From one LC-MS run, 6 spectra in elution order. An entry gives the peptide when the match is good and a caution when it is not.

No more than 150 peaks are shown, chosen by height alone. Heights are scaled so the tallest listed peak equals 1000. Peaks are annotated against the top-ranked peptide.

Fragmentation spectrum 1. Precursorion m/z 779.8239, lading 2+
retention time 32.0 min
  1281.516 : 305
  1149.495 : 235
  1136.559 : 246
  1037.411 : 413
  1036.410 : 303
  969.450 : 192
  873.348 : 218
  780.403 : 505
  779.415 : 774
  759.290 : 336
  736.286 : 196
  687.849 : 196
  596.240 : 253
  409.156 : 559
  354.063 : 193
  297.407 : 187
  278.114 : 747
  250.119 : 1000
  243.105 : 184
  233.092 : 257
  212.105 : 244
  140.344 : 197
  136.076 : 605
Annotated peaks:
* 136.076 = imm(Y)
* 250.119 = a2
* 278.114 = b2
* 409.156 = b3
* 596.240 = y5
* 759.290 = y6
* 873.348 = y7
* 1036.410 = y8
* 1037.411 = y8 iso1
* 1149.495 = y9
Best candidate: NYMIYNYC[Carbamidomethyl]SDSK via the M+1 peak [99%]
Chemical formula: C67H96N16O23S2
Intensity explained: 56%
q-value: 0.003

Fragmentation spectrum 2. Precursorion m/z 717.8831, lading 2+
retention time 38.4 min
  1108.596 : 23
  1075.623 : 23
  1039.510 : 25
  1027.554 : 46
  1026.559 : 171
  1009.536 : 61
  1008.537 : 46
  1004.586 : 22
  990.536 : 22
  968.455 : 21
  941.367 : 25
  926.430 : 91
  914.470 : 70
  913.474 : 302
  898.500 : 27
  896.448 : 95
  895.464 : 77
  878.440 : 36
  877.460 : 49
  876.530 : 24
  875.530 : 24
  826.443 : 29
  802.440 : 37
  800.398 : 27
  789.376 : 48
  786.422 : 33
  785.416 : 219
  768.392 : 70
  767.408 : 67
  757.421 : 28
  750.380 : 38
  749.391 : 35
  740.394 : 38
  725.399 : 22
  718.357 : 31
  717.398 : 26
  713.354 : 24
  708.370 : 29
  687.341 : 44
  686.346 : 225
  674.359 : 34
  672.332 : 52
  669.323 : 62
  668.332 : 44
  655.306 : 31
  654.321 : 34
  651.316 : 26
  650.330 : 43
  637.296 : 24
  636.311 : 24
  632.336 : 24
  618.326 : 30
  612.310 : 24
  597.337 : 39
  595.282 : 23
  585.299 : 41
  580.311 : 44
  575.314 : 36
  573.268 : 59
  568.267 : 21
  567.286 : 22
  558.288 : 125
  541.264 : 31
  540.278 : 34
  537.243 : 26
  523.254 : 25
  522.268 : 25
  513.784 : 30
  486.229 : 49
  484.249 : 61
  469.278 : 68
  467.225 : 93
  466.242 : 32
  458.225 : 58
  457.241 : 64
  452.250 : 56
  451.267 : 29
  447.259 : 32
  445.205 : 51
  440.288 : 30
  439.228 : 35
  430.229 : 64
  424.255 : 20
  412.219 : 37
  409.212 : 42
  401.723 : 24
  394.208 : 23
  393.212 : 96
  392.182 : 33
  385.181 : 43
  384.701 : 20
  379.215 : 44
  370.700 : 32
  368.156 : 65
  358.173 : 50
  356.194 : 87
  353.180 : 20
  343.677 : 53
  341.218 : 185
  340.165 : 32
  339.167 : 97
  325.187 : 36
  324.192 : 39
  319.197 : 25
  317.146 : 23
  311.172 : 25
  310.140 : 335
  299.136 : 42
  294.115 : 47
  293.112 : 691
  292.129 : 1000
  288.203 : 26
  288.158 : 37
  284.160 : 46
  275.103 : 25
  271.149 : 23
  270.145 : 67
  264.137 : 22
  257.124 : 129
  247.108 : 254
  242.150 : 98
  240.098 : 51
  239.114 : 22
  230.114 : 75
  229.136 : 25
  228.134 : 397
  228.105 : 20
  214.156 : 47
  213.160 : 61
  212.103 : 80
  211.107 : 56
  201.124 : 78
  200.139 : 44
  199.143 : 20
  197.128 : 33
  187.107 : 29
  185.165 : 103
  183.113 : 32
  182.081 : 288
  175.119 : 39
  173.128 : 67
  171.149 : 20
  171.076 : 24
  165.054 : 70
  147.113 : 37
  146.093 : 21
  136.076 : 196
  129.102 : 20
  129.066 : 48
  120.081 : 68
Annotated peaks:
* 136.076 = imm(Y)
* 173.128 = a2
* 182.081 = y1
* 183.113 = b2-H2O
* 201.124 = b2
* 284.160 = b3-H2O
* 292.129 = y2-H2O
* 293.112 = y2-NH3
* 294.115 = y2-NH3 iso1
* 299.136 = int STQ-H2O
* 310.140 = y2
* 317.146 = int STQ
* 341.218 = int VQL
* 356.194 = int QQV
* 358.173 = int TQQ
* 385.181 = int QQQ
* 392.182 = y3-NH3
* 409.212 = y3
* 412.219 = b4-H2O
* 430.229 = b4
* 440.288 = int VQLV
* 445.205 = int STQQ
* 469.278 = int QVQL
* 484.249 = int QQQV
* 486.229 = int TQQQ
* 540.278 = b5-H2O
* 541.264 = b5-NH3
* 558.288 = b5
* 668.332 = b6-H2O
* 669.323 = b6-NH3
* 686.346 = b6
* 757.421 = a7
* 767.408 = b7-H2O
* 768.392 = b7-NH3
* 785.416 = b7
* 786.422 = b7 iso1
* 895.464 = b8-H2O
* 896.448 = b8-NH3
* 913.474 = b8
* 914.470 = b8 iso1
* 1009.536 = b9-NH3
* 1026.559 = b9
* 1027.554 = b9 iso1
* 1108.596 = b10-NH3
Best candidate: LSTQQQVQLVQY [99%]
Chemical formula: C63H103N17O21
Intensity explained: 53%
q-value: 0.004

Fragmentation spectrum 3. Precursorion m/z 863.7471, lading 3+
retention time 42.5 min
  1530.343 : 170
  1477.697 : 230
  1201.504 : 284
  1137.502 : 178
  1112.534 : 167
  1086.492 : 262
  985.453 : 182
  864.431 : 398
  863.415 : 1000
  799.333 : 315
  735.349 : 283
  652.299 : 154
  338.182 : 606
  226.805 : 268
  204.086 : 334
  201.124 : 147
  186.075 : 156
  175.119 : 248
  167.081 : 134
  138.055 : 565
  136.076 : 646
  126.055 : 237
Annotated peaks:
* 136.076 = imm(Y)
* 175.119 = y1
* 201.124 = int SI
* 338.182 = y2
* 652.299 = y5
* 799.333 = y6
* 985.453 = y8
* 1086.492 = y9
* 1201.504 = y10
Best candidate: VGSISDAPTGGGIYLDTSVM[Oxidation]QADYR [90%]
Chemical formula: C110H173N29O41S
Intensity explained: 41%
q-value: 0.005

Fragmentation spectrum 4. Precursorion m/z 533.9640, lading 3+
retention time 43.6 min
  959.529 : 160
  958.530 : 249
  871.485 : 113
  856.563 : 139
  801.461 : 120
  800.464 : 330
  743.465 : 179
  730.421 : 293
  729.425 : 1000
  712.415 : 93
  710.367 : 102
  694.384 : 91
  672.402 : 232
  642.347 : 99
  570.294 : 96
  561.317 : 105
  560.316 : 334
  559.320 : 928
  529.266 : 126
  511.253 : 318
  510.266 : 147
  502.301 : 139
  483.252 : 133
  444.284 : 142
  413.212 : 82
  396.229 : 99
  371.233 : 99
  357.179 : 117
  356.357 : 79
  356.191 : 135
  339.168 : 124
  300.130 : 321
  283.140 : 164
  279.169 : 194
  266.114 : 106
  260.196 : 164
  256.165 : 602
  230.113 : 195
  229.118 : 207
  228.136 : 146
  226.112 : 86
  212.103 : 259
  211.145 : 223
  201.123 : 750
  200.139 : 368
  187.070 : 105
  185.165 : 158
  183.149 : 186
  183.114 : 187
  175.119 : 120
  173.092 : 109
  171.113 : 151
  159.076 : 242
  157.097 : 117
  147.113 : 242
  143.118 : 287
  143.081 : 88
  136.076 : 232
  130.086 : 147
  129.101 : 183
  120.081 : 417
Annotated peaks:
* 129.101 = y1-H2O
* 130.086 = y1-NH3
* 143.081 = int AA
* 143.118 = int GL-CO
* 147.113 = y1
* 159.076 = int SA
* 171.113 = int GL
* 173.092 = int TA
* 201.123 = a2
* 212.103 = int QT-H2O
* 228.136 = int GLG
* 229.118 = b2
* 230.113 = int QT
* 260.196 = y2
* 300.130 = int GNQ
* 339.168 = b3-H2O
* 356.191 = int NQI
* 357.179 = b3
* 371.233 = y3-NH3
* 413.212 = int LGNQ
* 502.301 = y4
* 511.253 = b5-H2O
* 529.266 = b5
* 559.320 = y5
* 642.347 = b6
* 672.402 = y6
* 729.425 = y7
* 800.464 = y8
* 801.461 = y8 iso1
* 958.530 = y10
* 959.529 = y10 iso1
Best candidate: N[Deamidated]IQTAISAAGLGNQIK [90%] / NIQ[Deamidated]TAISAAGLGNQIK [5%]
Chemical formula: C68H118N20O24
Intensity explained: 59%
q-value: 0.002

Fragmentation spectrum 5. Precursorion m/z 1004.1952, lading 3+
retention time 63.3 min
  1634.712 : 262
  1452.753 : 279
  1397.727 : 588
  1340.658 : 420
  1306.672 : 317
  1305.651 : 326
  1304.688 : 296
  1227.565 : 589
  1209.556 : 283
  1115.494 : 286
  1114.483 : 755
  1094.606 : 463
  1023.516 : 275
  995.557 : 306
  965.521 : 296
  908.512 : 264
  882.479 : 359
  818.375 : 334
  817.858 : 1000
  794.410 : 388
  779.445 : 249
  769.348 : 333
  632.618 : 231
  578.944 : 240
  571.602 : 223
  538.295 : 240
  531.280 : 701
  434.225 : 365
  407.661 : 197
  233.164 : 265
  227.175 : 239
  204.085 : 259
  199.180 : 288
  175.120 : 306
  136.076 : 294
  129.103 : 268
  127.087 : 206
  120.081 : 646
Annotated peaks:
* 120.081 = imm(F)
* 136.076 = imm(Y)
* 175.120 = y1
* 538.295 = y4
* 779.445 = y6
* 882.479 = b8
* 995.557 = b9
* 1094.606 = b10
* 1397.727 = y12
Best candidate: IPQSQISQIVYGPSNPSFTSVLQSYIR via the M+1 peak [80%] / IPQSQISQIVYGPSN[Deamidated]PSFTSVLQSYIR [10%]

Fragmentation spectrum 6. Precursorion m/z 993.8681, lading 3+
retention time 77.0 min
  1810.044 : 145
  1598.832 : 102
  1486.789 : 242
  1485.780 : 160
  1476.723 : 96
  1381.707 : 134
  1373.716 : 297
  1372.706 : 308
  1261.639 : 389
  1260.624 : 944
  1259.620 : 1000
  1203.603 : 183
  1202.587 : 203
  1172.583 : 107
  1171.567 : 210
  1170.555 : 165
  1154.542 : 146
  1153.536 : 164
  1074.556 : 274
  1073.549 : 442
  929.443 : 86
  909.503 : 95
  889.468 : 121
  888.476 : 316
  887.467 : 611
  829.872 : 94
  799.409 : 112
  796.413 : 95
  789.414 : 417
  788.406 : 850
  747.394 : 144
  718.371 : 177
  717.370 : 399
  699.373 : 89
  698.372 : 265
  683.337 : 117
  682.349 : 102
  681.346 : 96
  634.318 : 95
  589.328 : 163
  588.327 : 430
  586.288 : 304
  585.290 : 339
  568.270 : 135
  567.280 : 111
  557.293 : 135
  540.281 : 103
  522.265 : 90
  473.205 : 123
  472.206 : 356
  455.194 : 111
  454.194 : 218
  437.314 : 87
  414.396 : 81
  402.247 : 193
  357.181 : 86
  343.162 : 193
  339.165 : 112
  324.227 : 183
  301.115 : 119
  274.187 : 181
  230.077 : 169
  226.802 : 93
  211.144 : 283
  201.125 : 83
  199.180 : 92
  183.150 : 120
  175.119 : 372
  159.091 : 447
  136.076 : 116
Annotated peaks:
* 159.091 = imm(W)
* 175.119 = y1
* 183.150 = int PL-CO
* 211.144 = int PL
* 230.077 = int ND
* 274.187 = y2
* 301.115 = int AND
* 324.227 = int PLI
* 339.165 = b3-H2O
* 343.162 = int LND
* 357.181 = b3
* 402.247 = y3
* 437.314 = int PLIL
* 454.194 = b4-H2O
* 455.194 = b4-H2O iso1
* 472.206 = b4
* 557.293 = a5
* 567.280 = b5-H2O
* 568.270 = b5-NH3
* 585.290 = b5
* 586.288 = b5 iso1
* 588.327 = y4
* 589.328 = y4 iso1
* 681.346 = b6-NH3
* 682.349 = b6-NH3 iso1
* 698.372 = b6
* 699.373 = b6 iso1
* 717.370 = y5
* 718.371 = y5 iso1
* 788.406 = y6
* 789.414 = y6 iso1
* 799.409 = b7
* 887.467 = y7
* 888.476 = y7 iso1
* 1073.549 = y8
* 1074.556 = y8 iso1
* 1153.536 = b11-NH3
* 1154.542 = b11-NH3 iso1
* 1170.555 = b11
* 1171.567 = b11 iso1
* 1202.587 = y9
* 1259.620 = y10
* 1260.624 = y10 iso1
* 1372.706 = y11
* 1373.716 = y11 iso1
* 1485.780 = y12
* 1486.789 = y12 iso1
Best candidate: ELNDILTANDAPLILIGEWVAEWQVR via the M+1 peak [95%]
Chemical formula: C136H212N34O41
Intensity explained: 82%
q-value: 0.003

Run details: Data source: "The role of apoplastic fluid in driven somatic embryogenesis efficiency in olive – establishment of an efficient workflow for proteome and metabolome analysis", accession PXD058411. The specimen is from Olea europaea subsp. europaea. Sample details: strain: cultivar Galega vulgar, embryogenic line; material: conditioned culture medium (secretome). The enzyme used for digestion was trypsin. The mass spectrometer used for acquisition was Orbitrap Exploris 240.